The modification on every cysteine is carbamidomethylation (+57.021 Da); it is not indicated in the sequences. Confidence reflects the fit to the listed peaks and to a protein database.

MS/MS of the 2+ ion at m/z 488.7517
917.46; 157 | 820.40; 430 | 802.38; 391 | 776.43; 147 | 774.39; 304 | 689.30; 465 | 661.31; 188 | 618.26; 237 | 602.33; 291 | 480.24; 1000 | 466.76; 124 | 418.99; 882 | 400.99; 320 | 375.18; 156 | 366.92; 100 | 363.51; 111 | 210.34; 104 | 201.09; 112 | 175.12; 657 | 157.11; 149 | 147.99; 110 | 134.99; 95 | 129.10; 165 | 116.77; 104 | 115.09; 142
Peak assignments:
175.12: y1 +R
602.33: y5
820.40: y6 +W(diox)
375.18: b2 +RW(diox)
618.26: b4 +EN
689.30: b5 +A
802.38: b6 +L
157.11: y1-18
661.31: a5
774.39: a6
480.24: parent-17^2
Call: RW(diox)ENALR, probability 0.90
PTMs: dioxidation on W2; Monoisotopic mass: 975.4886 Da; Error: +0.2 ppm; Matched intensity: 61%; Backbone bonds with an ion: 5 of 6; Protein match: Respiratory supercomplex factor 2, mitochondrial (RCF2, P53721); Location: 187-193; Species: Saccharomyces cerevisiae; Neutral mass: 975.489 Da

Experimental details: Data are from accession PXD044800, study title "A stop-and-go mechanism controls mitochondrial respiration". Organism(s): Saccharomyces cerevisiae. Experimental condition: material: mitochondria. Cleaved with trypsin. Instrument for these spectra: Orbitrap Exploris 480.